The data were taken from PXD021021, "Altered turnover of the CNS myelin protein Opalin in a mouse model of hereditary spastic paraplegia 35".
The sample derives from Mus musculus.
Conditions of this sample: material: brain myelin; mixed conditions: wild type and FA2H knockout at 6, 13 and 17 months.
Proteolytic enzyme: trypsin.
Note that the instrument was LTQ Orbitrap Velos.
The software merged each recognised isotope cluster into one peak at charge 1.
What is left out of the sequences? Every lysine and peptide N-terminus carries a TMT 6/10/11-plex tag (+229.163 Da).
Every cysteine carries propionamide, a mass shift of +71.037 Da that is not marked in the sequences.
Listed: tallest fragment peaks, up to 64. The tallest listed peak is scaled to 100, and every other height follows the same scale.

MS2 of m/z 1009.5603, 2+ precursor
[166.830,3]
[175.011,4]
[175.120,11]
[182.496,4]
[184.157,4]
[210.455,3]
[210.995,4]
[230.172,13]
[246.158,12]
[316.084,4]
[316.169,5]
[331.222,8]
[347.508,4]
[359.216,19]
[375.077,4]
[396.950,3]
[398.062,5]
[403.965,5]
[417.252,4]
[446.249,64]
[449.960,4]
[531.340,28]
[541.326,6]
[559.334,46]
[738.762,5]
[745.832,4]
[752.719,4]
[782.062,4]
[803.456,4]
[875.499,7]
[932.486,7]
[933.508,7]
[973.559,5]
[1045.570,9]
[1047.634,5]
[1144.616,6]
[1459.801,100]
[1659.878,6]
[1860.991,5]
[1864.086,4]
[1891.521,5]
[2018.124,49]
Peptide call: ESIPFAVIGSNTVVEAR, 99%
PTMs: only the fixed ones
Precursor mass error: +0.7 ppm
Cleavages seen: 8 of 16
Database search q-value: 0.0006
Taxon: Mus musculus
Neutral mass: 2017.106 Da
Assigned peaks: {"y14": 1459.801, "b2": 446.249, "p": 2018.124, "b3": 559.334, "a3": 531.340, "b1": 359.216, "cleaved tag": 230.172, "y2": 246.158, "y1": 175.120, "y10": 1045.570, "a1": 331.222, "y9": 932.486, "b3-H2O": 541.326, "internal-PFA": 316.169, "b7": 973.559, "b5": 803.456}